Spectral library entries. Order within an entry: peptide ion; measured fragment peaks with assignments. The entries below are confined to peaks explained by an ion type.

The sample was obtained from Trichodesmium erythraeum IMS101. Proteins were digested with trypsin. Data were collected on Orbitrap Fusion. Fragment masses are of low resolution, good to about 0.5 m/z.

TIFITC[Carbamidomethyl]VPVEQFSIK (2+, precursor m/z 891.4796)
129.14 10 y1-H2O
187.15 38 a2
215.09 44 b2
362.16 35 b3
494.23 13 y4
605.28 9 y5-NH3
622.35 12 y5
733.33 13 y6-H2O
751.32 23 y6
947.47 100 y8
948.48 40 y8 iso1
1046.52 11 y9
1206.55 14 y10
1207.41 8 y10 iso1
1307.58 23 y11
1308.60 13 y11 iso1
Conf.: 0.99